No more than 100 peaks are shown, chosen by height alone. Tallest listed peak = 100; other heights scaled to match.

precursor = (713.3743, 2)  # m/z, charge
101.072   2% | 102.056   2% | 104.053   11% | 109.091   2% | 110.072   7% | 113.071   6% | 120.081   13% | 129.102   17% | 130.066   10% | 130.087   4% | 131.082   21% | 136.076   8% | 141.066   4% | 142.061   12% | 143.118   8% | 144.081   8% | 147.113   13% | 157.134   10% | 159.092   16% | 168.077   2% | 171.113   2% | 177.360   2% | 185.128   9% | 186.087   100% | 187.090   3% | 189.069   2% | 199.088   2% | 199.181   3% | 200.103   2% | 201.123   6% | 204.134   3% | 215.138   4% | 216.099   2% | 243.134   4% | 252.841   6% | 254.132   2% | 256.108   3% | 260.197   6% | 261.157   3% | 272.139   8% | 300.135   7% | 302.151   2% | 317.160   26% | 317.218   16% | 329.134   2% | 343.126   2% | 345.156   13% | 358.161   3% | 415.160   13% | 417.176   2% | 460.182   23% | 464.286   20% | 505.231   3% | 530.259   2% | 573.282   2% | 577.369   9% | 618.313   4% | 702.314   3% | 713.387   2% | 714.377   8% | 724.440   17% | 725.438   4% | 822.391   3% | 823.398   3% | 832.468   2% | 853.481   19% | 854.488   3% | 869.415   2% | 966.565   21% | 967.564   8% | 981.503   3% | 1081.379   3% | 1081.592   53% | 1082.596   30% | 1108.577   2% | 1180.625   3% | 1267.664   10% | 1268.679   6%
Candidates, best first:
#1 [+57.0215]-TWDLEFLFGIK (0.80)
#2 none of these (0.20)
Identified fragments: E immonium at 102.056; F immonium at 120.081; y1-H2O at 129.102; y1-NH3 at 130.087; a1 at 131.082; int GI-CO at 143.118; y1 at 147.113; W immonium at 159.092; int GI at 171.113; int LE-CO at 215.138; int LE at 243.134; y2 at 260.197; int FL at 261.157; a2 at 317.160; y3 at 317.218; b2 at 345.156; int DLE at 358.161; b3 at 460.182; y4 at 464.286; int DLEF at 505.231; y5 at 577.369; b5 at 702.314; y6 at 724.440; y6 13C at 725.438; y7 at 853.481; y7 13C at 854.488; y8 at 966.565; y8 13C at 967.564; y9 at 1081.592; y9 13C at 1082.596; y10 at 1267.664

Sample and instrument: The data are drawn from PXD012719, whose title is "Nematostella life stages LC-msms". In terms of species, the sample is from Nematostella vectensis. Digestion enzyme: trypsin. Fragmentation was carried out by HCD, with Q Exactive as the instrument.